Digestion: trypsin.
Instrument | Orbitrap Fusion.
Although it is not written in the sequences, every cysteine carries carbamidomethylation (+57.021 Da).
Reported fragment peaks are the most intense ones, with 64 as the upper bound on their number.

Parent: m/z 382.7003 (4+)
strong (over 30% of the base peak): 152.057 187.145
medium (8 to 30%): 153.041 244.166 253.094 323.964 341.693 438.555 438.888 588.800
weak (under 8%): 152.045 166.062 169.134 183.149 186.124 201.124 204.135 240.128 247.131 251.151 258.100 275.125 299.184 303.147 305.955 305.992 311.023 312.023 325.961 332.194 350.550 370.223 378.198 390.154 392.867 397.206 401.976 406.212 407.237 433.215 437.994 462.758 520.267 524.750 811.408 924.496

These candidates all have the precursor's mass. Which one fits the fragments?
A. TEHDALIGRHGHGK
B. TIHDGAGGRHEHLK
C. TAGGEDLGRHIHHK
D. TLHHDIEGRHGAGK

D. Matched b and y ion counts: 1 for A, 4 for B, 0 for C and 11 for D.

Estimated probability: 0.99
Explained peaks: 204.135 y2; 332.194 y4; 341.693 y7 2+; 811.408 y8; 406.212 y8 2+; 924.496 y9; 462.758 y9 2+; 520.267 y10 2+; 588.800 y11 2+; 392.867 y11 3+; 438.555 y12 3+; 186.124 y2-H2O; 397.206 y8-H2O 2+; 187.145 a2; 378.198 precursor-H2O 4+; 390.154 int. HHD; 438.888 y12 3+ isotope